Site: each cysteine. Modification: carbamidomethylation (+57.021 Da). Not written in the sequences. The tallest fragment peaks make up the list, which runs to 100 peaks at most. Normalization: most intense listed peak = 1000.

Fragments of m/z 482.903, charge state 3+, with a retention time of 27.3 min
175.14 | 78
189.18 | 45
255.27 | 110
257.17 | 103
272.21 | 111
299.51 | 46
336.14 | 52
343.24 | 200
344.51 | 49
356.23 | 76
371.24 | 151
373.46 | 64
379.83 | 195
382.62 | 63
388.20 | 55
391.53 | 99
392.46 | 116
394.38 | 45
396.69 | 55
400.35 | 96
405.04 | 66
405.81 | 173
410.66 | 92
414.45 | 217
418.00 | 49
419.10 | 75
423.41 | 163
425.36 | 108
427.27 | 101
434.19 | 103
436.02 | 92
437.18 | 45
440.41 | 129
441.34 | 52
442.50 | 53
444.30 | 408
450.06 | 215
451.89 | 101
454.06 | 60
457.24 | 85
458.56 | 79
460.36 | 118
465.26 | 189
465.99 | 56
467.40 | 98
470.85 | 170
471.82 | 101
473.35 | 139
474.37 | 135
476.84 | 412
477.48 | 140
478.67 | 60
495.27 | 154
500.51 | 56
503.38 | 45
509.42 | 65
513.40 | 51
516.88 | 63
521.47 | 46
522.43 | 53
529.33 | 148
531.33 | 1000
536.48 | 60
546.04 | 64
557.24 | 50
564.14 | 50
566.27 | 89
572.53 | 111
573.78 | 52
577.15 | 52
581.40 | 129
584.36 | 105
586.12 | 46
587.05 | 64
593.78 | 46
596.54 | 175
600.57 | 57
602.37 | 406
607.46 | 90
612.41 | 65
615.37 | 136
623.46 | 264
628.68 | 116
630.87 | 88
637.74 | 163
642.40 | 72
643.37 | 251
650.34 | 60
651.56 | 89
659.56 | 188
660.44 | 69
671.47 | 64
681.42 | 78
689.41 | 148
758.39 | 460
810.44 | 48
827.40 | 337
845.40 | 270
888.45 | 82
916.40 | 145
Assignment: VRDTGNDSASTAPR [0.99]
Elemental formula: C56H95N21O24
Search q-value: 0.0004
Protein match: Oxidation resistance protein 1 (OXR1, A0ABM5GCJ1)
Residues: 332-345
Observed mass: 1445.687 Da
Residues the ladder does not order: V1-R2, T4-G5
Peak assignments:
y5: 531.33
b7: 758.39
p-H2O³⁺: 476.84
y4: 444.30
y6: 602.37
b8-H2O: 827.40
b8: 845.40
b6: 643.37
y3: 343.24
b7²⁺: 379.83
y12²⁺: 596.54
b8²⁺: 423.41
b3: 371.24
y7: 689.41
b5: 529.33
b9: 916.40
a6: 615.37
y2: 272.21
y6-H2O: 584.36
y4-NH3: 427.27
y1: 175.14

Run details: Species of origin: Pogona vitticeps. The enzyme used for digestion was trypsin. MS instrument: Orbitrap Fusion Lumos. Fragment tolerance: 0.5 m/z.